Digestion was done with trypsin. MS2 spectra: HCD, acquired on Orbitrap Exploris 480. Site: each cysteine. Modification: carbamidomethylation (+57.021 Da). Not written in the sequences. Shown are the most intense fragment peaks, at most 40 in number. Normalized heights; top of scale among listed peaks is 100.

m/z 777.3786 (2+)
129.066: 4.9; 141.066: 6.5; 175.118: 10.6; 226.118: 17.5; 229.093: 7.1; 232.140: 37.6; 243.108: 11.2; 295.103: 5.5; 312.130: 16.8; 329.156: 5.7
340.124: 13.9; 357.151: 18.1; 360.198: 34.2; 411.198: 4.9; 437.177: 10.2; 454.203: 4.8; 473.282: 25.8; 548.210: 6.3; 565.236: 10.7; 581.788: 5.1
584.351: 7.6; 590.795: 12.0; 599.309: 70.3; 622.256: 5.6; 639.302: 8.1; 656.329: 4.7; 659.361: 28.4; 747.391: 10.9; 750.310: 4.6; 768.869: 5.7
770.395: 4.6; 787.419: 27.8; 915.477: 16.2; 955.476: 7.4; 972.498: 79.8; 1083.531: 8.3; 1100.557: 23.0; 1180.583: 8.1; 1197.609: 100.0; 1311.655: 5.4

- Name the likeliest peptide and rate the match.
  - AGNNPQGQQWLQGR (confidence 0.99)

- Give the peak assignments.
  129.066 (b2) | 175.118 (y1) | 226.118 (int PQ) | 229.093 (int NN) | 232.140 (y2) | 243.108 (b3) | 329.156 (a4) | 340.124 (b4-NH3) | 357.151 (b4) | 360.198 (y3) | 411.198 (int PQGQ) | 437.177 (b5-NH3) | 454.203 (b5) | 473.282 (y4) | 565.236 (b6-NH3) | 590.795 (y10-NH3^2) | 599.309 (y10^2) | 622.256 (b7-NH3) | 656.329 (y11^2) | 659.361 (y5) | 750.310 (b8-NH3) | 768.869 (p-NH3^2) | 770.395 (y6-NH3) | 787.419 (y6) | 915.477 (y7) | 955.476 (y8-NH3) | 972.498 (y8) | 1083.531 (y9-NH3) | 1100.557 (y9) | 1180.583 (y10-NH3) | 1197.609 (y10) | 1311.655 (y11)

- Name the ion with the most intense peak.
  At m/z 1197.609: y10, corresponding to the last 10 residues (PQGQQWLQGR), charge 1+.

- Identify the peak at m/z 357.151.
  The peak at m/z 357.151 is the ion b4, which here means the first 4 residues (AGNN), charge 1+.

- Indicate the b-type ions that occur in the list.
  b2, b3, b4 and b5.